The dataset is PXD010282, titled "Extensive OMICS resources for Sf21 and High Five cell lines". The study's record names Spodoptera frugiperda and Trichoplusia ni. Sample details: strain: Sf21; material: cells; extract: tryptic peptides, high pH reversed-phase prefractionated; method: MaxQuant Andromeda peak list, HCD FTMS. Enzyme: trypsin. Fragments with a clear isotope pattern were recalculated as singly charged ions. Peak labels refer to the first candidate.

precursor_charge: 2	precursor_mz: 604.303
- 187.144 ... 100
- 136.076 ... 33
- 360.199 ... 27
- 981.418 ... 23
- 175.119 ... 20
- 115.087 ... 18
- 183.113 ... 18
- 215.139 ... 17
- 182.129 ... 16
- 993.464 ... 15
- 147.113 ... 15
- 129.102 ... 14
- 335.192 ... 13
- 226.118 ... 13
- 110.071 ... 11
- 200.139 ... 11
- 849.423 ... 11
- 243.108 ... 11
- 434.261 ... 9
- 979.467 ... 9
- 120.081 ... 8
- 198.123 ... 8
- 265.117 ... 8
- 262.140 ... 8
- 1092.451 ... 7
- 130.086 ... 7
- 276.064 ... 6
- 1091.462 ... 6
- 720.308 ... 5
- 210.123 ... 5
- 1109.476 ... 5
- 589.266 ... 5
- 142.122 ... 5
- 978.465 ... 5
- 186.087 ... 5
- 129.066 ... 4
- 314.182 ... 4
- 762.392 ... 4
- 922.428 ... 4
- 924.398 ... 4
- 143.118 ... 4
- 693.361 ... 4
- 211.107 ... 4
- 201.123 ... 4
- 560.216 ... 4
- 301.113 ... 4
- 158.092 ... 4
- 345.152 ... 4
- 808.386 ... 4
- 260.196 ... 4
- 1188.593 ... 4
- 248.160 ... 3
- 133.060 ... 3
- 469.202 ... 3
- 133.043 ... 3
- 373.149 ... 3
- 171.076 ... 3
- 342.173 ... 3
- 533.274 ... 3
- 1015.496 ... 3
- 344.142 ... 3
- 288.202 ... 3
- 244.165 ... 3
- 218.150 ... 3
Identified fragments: y1-H2O (129.102); y1-NH3 (130.086); C(cam) immonium (133.043); y1 (147.113); a2 (187.144); b2 (215.139); y2 (248.160); internal-AND (301.113); y3 (335.192); y4 (434.261); y6 (693.361); y7 (808.386); y8 (922.428); y9 (993.464)
Peptide call: TIANDC[+57.0215]VVSTK 0.99
Elemental formula: C49H86N14O19S; Share of listed intensity explained: 35%; Bonds covered: 8 of 10; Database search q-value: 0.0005; Neutral mass: 1206.591 Da; Order taken from the database: T1-I2, C6-V7